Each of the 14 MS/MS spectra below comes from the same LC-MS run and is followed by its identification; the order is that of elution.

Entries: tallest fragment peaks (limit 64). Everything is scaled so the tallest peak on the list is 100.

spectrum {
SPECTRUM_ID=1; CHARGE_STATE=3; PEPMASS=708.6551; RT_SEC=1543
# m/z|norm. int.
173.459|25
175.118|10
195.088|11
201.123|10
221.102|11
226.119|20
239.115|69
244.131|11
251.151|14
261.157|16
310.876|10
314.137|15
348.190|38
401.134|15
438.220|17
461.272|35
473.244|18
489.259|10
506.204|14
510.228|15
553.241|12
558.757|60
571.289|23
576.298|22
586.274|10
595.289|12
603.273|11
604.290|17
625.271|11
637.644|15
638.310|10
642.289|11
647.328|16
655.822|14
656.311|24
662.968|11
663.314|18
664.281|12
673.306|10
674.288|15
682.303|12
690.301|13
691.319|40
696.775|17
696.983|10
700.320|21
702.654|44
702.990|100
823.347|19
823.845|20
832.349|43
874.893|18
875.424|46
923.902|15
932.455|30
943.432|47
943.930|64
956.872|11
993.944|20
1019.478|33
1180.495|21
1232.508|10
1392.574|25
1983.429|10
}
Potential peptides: {"HTHIDKPDC[+58.0055]SGPAMDISNK": "90%"}
Fragment matches:
precursor-NH3+++	702.990
b2+	239.115
y17++ M+1	943.930
y17++	943.432
y8+	875.424
precursor-H2O+++	702.654
b15++	832.349
y3+	348.190
y4+	461.272
y10+	1019.478
y9+	932.455
y13+	1392.574
y5+	576.298
b13-H2O++	700.320
y11+	1180.495
b15-NH3++	823.845
internal GPA	226.119
y18++	993.944
b15-H2O++	823.347
y16++	874.893
y8++	438.220
b5+	604.290
y2+	261.157
b17-NH3++	923.902
internal HI	251.151
y6-NH3+	690.301
b9++	553.241
y2-NH3+	244.131
b11++	625.271
b2-H2O+	221.102
y18+++	662.968
internal IS	201.123
b4+	489.259
b5-H2O+	586.274
b11-NH3+	1232.508

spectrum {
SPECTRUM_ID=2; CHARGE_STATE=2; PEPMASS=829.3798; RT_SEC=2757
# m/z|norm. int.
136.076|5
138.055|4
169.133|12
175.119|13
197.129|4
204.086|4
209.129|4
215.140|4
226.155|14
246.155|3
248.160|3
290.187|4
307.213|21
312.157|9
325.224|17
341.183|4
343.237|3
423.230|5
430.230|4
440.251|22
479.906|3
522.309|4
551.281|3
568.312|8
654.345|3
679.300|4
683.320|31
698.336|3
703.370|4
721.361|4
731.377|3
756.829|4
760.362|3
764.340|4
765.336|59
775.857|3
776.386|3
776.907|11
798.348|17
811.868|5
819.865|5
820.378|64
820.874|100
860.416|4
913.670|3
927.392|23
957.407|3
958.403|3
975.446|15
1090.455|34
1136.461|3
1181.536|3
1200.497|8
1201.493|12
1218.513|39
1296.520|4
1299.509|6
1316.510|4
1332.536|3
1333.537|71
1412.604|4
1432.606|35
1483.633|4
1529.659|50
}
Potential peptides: {"KPVDQYEDC[+58.0055]YLAR": "90%"}
Fragment matches:
precursor-NH3++	820.874
y10+	1333.537
precursor-H2O++	820.378
y12++	765.336
y12+	1529.659
y9+	1218.513
y11+	1432.606
y8+	1090.455
y5+	683.320
y7+	927.392
b4+	440.251
b3-H2O+	307.213
b3+	325.224
y6+	798.348
b8+	975.446
b2+	226.155
y1+	175.119
internal PV-CO	169.133
y9-NH3+	1201.493
internal PVD	312.157
y9-H2O+	1200.497
b5+	568.312
b10+	1299.509
b4-NH3+	423.230
imm(Y)	136.076
internal PV	197.129
b12+	1483.633
b11+	1412.604
b7+	860.416
b2-NH3+	209.129
y10-NH3+	1316.510
y12-NH3++	756.829
a6+	703.370
y4+	522.309
b5-NH3+	551.281
b6+	731.377
b9+	1136.461
y2+	246.155

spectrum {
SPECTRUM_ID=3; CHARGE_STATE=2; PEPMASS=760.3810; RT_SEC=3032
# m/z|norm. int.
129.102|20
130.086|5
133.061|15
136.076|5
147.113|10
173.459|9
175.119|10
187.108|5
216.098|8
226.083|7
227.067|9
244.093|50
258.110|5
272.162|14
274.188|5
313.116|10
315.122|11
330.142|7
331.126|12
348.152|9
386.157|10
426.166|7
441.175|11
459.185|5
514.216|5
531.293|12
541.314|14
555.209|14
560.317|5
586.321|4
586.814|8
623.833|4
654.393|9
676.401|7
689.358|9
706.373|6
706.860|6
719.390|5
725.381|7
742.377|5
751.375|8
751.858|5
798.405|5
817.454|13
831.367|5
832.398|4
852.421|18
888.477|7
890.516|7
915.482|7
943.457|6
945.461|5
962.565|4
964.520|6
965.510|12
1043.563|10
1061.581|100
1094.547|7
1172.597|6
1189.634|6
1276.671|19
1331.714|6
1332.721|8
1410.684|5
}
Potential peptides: {"DQSQPFYLGHTVK": "99%"}
Backbone bonds with an ion: 8 of 12; Order not fixed by the main ion series: D1-Q2, G9-V12
Fragment matches:
y9+	1061.581
b2+	244.093
y1-H2O+	129.102
y11+	1276.671
y5+	541.314
y7+	817.454
b3+	331.126
y9++	531.293
b4-H2O+	441.175
y9-H2O+	1043.563
y1+	147.113
b3-H2O+	313.116
y6+	654.393
b2-NH3+	227.067
a2+	216.098
precursor-H2O++	751.375
y10-NH3++	586.814
b2-H2O+	226.083
y10-NH3+	1172.597
y8+	964.520
y10+	1189.634
b4+	459.185
precursor-NH3++	751.858
imm(Y)	136.076
y1-NH3+	130.086
y10-H2O++	586.321

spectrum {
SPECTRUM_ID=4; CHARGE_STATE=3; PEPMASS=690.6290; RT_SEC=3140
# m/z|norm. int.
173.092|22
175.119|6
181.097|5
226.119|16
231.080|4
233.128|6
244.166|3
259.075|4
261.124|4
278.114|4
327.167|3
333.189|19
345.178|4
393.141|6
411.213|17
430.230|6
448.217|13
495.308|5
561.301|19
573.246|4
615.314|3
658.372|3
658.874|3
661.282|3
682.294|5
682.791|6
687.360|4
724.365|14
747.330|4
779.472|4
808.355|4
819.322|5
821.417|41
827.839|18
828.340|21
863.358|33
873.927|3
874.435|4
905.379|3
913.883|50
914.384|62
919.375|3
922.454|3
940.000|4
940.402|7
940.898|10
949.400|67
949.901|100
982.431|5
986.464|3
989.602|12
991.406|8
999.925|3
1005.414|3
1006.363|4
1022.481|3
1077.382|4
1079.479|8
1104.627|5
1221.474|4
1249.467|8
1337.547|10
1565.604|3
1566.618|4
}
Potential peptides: {"ATATAC[+58.0055]RPC[+58.0055]PC[+58.0055]PYIDASR": "90%"}
Fragment matches:
y16++ M+1	949.901
y16++	949.400
y15++ M+1	914.384
y15++	913.883
y7+	821.417
y14++	863.358
b2+	173.092
y13++ M+1	828.340
y3+	333.189
y5+	561.301
y13++	827.839
y7++	411.213
b3-H2O+	226.119
y6+	724.365
y4+	448.217
y11+	1337.547
y16-H2O++ M+1	940.898
b11+	1249.467
y9+	1079.479
b9+	991.406
y16-H2O++	940.402
internal PY-CO	233.128
y1+	175.119
y13-NH3++	819.322
y8+	982.431
internal PC[+58.0055]-CO	231.080
y12++	747.330
internal PC[+58.0055]	259.075
internal PY	261.124
a11+	1221.474
b4+	345.178
y17++	999.925
b4-H2O+	327.167

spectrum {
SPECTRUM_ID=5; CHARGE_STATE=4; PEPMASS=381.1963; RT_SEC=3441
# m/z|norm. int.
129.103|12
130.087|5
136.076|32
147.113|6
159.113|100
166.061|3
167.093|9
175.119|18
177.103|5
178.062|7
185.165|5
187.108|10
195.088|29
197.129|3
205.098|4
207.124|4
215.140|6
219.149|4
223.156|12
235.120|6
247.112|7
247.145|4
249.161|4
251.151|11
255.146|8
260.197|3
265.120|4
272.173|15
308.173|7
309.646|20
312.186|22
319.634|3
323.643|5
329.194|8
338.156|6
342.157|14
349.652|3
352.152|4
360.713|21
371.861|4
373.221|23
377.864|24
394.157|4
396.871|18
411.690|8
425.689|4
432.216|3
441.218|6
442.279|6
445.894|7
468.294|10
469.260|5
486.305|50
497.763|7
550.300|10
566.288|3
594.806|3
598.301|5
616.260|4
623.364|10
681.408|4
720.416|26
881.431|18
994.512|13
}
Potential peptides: {"SVFGHIC[+58.0055]PHLTPR": "90%"}
Fragment matches:
a2+	159.113
y4+	486.305
internal GH	195.088
y6+	720.416
y9+++	377.864
y3+	373.221
y5++	312.186
y6++	360.713
y7+	881.431
y1+	175.119
y10+++	396.871
y2+	272.173
internal FGH	342.157
y8+	994.512
internal HI-CO	223.156
internal HI	251.151
y5+	623.364
b2+	187.108
y4-H2O+	468.294
internal GH-CO	167.093
y2-NH3+	255.146
y11+++	445.894
y8++	497.763
internal GHI	308.173
internal LT	215.140
internal PH	235.120
y7++	441.218
internal FG-CO	177.103
internal PH-CO	207.124
internal VF	247.145
internal FG	205.098
internal VF-CO	219.149
y9++	566.288
y7-H2O++	432.216
y10++	594.806
internal LT-H2O	197.129

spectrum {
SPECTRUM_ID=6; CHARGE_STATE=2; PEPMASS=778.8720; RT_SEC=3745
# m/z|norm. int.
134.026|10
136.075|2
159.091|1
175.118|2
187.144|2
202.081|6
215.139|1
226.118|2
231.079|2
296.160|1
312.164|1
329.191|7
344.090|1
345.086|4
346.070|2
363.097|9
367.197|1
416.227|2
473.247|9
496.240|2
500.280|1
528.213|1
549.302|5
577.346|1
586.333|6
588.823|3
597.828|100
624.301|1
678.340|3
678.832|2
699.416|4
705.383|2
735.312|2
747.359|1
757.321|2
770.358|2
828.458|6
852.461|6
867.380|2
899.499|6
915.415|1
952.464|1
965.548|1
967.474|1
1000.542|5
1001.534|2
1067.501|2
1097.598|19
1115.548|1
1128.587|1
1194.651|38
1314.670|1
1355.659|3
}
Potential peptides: {"NSC[+58.0055]PPTAELLGSPGR": "90%"}
Fragment matches:
y12++	597.828
y12+	1194.651
y11+	1097.598
y5+	473.247
b3+	363.097
y3+	329.191
y9+	899.499
b2+	202.081
y8+	828.458
y6+	586.333
y11++	549.302
y10+	1000.542
y7+	699.416
b3-H2O+	345.086
y12-H2O++	588.823
y13+	1355.659
y13++	678.340
y4+	416.227
b3-NH3+	346.070
y13++ M+1	678.832
y1+	175.118
internal PPTAE	496.240
y10+ M+1	1001.534
precursor-NH3++	770.358
internal PPT	296.160
internal PPTA	367.197
y3-NH3+	312.164

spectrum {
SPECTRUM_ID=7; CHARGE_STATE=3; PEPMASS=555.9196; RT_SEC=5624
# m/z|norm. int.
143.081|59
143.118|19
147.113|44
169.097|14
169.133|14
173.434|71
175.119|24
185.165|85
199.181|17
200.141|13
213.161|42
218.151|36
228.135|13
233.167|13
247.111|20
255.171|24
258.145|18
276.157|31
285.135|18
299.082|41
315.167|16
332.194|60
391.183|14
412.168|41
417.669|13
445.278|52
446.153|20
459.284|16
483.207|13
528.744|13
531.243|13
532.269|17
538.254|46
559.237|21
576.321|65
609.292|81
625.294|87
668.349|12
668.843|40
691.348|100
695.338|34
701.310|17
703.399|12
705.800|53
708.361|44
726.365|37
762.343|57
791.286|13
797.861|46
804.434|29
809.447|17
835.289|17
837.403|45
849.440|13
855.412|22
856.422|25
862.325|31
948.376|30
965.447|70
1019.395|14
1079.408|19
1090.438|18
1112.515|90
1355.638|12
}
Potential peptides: {"AALC[+58.0055]HFC[+58.0055]IDMLNAK": "90%"}
Fragment matches:
y6+	691.348
y9+	1112.515
y10++	625.294
y8+	965.447
y5+	576.321
y3+	332.194
b2+	143.081
y12++	762.343
y11++	705.800
y4+	445.278
y13++	797.861
y1+	147.113
internal LC[+58.0055]H	412.168
internal C[+58.0055]H	299.082
y2+	218.151
b7+	862.325
y7+	804.434
internal LC[+58.0055]HF	559.237
internal C[+58.0055]HF	446.153
b9+	1090.438
internal HF	285.135
b6+	701.310
y3-NH3+	315.167
internal ALC[+58.0055]H	483.207
internal LN	228.135
y2-H2O+	200.141
Another precursor seems to contribute: VLVGANFEEVAFDEK (3+, m/z 556.28): b2+ 213.161, y2+ 276.157, y3+ 391.183, y4+ 538.254, y5+ 609.292, y6+ 708.361, y7+ 837.403

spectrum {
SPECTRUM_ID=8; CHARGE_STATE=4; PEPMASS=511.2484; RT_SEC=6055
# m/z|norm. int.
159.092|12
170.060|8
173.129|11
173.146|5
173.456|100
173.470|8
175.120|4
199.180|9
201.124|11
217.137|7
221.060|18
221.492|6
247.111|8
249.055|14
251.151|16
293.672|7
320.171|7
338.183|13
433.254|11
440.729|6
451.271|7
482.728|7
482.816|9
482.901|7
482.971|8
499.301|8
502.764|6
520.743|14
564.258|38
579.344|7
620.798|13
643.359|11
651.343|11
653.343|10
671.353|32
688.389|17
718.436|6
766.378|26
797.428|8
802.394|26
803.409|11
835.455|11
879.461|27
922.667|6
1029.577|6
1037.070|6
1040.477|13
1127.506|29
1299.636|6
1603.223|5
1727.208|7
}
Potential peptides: {"IHSLYGMISC[+58.0055]LDNDFKK": "90%"}
Fragment matches:
y9++	564.258
b6+	671.353
y9+	1127.506
y7+	879.461
b7+	802.394
y6+	766.378
internal SC[+58.0055]-CO	221.060
b2+	251.151
internal SC[+58.0055]	249.055
y8++	520.743
b3+	338.183
y10++	620.798
y8+	1040.477
b4-H2O+	433.254
b7+ M+1	803.409
internal SL	201.124
y5+	651.343
internal SL-CO	173.129
a6+	643.359
b6-H2O+	653.343
y16++++	482.971
b4+	451.271
b3-H2O+	320.171

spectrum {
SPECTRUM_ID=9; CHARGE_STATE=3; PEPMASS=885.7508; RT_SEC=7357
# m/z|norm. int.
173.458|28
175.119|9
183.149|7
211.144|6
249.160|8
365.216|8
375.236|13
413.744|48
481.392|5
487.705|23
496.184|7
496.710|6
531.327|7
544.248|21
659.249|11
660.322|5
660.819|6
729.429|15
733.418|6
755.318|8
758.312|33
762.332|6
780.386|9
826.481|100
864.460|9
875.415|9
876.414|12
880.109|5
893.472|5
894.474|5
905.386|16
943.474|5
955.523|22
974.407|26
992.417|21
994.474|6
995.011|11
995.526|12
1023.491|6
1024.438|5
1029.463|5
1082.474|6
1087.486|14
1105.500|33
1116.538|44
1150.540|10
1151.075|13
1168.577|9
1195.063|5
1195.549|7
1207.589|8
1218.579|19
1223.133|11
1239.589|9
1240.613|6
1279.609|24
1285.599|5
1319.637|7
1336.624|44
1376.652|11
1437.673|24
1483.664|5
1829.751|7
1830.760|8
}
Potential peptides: {"HGGEDYVFSLLTGYC[+58.0055]EPPTGVSLR": "90%"}
Fragment matches:
y8+	826.481
y8++	413.744
y12+	1336.624
y10+	1116.538
b7+	758.312
b10+	1105.500
b9-H2O+	974.407
y13+	1437.673
y11+	1279.609
b9-H2O++	487.705
y9+	955.523
b9+	992.417
b10-H2O++	544.248
b11+	1218.579
b8+	905.386
y7+	729.429
b10-H2O+	1087.486
y3+	375.236
b6+	659.249
b13+	1376.652
y1+	175.119
y7++	365.216
b5+	496.184
y5+	531.327
b12+	1319.637
b12++ M+1	660.819
b20-H2O++	1082.474
b9++	496.710
b12++	660.322

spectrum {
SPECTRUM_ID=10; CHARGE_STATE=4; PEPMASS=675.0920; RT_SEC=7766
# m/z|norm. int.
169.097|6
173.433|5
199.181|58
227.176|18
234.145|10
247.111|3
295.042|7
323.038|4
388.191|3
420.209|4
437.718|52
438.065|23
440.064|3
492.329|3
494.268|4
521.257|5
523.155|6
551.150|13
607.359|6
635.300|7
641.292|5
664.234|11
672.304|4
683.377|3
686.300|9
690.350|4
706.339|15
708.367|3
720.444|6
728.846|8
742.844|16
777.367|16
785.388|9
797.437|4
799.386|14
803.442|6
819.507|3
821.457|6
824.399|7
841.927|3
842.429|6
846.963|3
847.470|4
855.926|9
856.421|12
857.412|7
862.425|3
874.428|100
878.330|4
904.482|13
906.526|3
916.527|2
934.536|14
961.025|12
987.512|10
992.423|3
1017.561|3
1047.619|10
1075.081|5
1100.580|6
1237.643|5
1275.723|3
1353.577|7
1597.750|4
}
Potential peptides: {"LIC[+58.0055]C[+58.0055]DILDVLDKHLIPAANTGESK": "90%"}
Fragment matches:
y9+	874.428
a2+	199.181
y9++	437.718
internal C[+58.0055]C[+58.0055]D	438.065
b2+	227.176
y8+	777.367
y7+	706.339
b13++	799.386
internal IC[+58.0055]C[+58.0055]D	551.150
y17++	904.482
y9-H2O+	856.421
b5+	664.234
y2+	234.145
y10+	987.512
b14++	855.926
y22+++	824.399
y9-H2O+ M+1	857.412
y6+	635.300
internal C[+58.0055]C[+58.0055]-CO	295.042
internal PA	169.097
y20++	1075.081
y12+	1237.643
y5+	521.257
y4+	420.209
internal C[+58.0055]C[+58.0055]	323.038
y16++ M+1	847.470
internal LDKH	494.268
b13+	1597.750
y15++	797.437
internal KHLI	492.329
b3+	388.191
y16++	846.963
y13++	683.377
y19++	1017.561

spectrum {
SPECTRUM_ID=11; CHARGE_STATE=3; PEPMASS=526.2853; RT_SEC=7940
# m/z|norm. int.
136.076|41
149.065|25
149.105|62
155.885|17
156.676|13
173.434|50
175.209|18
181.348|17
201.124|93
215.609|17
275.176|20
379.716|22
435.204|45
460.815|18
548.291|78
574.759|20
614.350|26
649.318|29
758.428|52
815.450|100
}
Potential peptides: {"DLYSGLIGPLIVC[+58.0055]R": "90%"}
Fragment matches:
y7+	815.450
a2+	201.124
y4+	548.291
y6+	758.428
y3+	435.204
imm(Y)	136.076
b6+	649.318
y6++	379.716

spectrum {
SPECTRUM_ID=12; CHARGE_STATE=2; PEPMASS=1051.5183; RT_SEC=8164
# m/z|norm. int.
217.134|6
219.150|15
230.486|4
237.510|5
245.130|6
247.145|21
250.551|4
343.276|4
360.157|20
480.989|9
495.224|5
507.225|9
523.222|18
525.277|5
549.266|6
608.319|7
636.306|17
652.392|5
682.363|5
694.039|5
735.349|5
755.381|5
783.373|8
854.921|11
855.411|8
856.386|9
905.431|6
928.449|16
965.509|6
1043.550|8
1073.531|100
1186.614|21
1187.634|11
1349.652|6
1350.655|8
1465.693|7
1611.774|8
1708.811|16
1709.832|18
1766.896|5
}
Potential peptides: {"FVFPFDYLPAEQVC[+58.0055]AVAK": "90%"}
Fragment matches:
y10+	1073.531
y11+	1186.614
b2+	247.145
internal PFD	360.157
y15+ M+1	1709.832
internal PFDY	523.222
internal PFDYL	636.306
y16++	928.449
y15+	1708.811
a2+	219.150
y11+ M+1	1187.634
y15++	854.921
internal FPFD	507.225
y15++ M+1	855.411
y14+	1611.774
y12+ M+1	1350.655
y8+	905.431
internal FP-CO	217.134
y5+	549.266
y12+	1349.652
internal FP	245.130
b6-H2O+	735.349

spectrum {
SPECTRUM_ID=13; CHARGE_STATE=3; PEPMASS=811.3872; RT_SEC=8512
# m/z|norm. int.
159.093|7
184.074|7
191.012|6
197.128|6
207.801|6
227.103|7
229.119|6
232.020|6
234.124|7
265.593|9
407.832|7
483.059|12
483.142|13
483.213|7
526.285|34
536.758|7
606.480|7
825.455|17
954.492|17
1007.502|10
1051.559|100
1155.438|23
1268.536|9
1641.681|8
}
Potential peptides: {"VFIM[+15.9949]DNC[+58.0055]EELIPEYLNFIR": "90%"}
Fragment matches:
y8+	1051.559
y8++	526.285
b9+	1155.438
y6+	825.455
y7+	954.492
b10+	1268.536
internal PE	227.103

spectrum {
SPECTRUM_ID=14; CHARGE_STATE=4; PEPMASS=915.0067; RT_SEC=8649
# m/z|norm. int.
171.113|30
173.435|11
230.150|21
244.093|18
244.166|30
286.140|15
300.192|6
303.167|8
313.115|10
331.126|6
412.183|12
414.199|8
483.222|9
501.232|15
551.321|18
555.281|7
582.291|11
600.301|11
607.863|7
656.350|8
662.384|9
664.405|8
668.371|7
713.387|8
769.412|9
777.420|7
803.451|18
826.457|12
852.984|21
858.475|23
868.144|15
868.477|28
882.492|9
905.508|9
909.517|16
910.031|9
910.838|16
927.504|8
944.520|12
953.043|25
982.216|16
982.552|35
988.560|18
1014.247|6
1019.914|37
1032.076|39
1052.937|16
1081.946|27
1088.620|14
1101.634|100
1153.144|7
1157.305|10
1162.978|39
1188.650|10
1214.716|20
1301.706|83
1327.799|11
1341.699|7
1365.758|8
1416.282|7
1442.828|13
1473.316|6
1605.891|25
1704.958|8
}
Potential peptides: {"AVDQSVLLTKPEAELSASLVYDLLPVKDLTGFPK": "99%"}
Backbone bonds with an ion: 26 of 33; Order not fixed by the main ion series: A1-V2, P11-E12, P25-V26, L29-F32, P33-K34
Fragment matches:
y10+	1101.634
y24++	1301.706
y32+++	1162.978
y19++	1032.076
y28+++	1019.914
y27+++ M+1	982.552
y2+	244.166
b2+	171.113
y24+++ M+1	868.477
y30+++	1081.946
y17++	953.043
y14+	1605.891
internal TK	230.150
y15++	852.984
y11+	1214.716
internal DQ	244.093
y14++	803.451
y18++	988.560
y10++	551.321
y29+++	1052.937
y16++	909.517
y25+++	910.838
y27+++	982.216
y24+++	868.144
b3+	286.140
b5+	501.232
y20++	1088.620
y13+	1442.828
y26+++	944.520
b6-H2O+	582.291
y12+	1327.799
b6+	600.301
y22++	1188.650
internal DQS-H2O	313.115
y16++ M+1	910.031
y6+	662.384
b5-H2O+	483.222
y8+	905.508
y12++	664.405
b4+	414.199
y25++	1365.758
y15+	1704.958
b7+	713.387
y11++	607.863
y7+	777.420
y21++	1153.144
y26++	1416.282
internal SVL	300.192
internal DQS	331.126

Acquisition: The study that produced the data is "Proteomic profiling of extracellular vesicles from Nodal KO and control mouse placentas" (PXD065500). Taxon: Mus musculus. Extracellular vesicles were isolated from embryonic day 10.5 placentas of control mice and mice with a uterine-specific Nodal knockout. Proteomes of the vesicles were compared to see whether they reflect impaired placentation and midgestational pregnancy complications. Conditions of this sample: material: placental extracellular vesicles; time: embryonic day 10.5; extract: size exclusion chromatography EVs, gel band. Protease for the digest: trypsin. Spectra were acquired on Orbitrap Fusion.